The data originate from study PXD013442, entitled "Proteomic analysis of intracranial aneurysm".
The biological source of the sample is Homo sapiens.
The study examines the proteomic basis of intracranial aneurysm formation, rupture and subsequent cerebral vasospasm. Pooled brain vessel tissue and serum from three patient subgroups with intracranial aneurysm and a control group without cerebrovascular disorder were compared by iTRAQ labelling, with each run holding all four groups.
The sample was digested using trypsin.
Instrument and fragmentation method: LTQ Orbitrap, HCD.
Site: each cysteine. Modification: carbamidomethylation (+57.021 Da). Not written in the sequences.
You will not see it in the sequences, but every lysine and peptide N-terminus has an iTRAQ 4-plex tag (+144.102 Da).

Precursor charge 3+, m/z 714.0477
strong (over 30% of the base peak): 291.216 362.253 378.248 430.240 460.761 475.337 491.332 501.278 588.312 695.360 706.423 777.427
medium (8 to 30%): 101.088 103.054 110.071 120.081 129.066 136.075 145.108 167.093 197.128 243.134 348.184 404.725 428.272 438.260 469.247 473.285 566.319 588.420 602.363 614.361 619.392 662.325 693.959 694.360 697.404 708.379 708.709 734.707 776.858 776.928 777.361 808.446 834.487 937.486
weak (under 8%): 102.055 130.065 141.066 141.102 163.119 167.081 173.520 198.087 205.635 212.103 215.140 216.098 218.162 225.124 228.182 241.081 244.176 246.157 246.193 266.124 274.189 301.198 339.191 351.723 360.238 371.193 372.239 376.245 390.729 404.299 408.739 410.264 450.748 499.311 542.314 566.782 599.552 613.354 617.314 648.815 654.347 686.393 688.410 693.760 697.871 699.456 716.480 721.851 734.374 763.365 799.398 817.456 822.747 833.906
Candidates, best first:
1) TLNDMRQEYEQLIAK: high
Modified residues: only the fixed ones; Molecular formula: C87[13C]6H154N24[15N]2O29S; Calculated mass: 2139.1238 Da; Explained intensity: 31%; Bond coverage: 9 of 14; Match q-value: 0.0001; Protein: Keratin, type I cytoskeletal 9 (KRT9, P35527); Organism: Homo sapiens; Measured neutral mass: 2139.121 Da; Stretches of unproven order: L2-N3, M5-E8, Y9-E10
Annotated peaks: 102.055: E immonium, 136.075: Y immonium, 145.108: whole tag, 218.162: a1, 246.157: b1, 274.189: y1-NH3, 291.216: y1, 362.253: y2, 371.193: internal-EQL, 473.285: b3, 475.337: y3, 566.782: b8++, 588.312: b4, 588.420: y4, 699.456: y5-NH3, 708.379: precursor-NH3+++, 708.709: precursor-NH3+++ isotope, 716.480: y5, 776.858: b11++, 777.361: b11++ isotope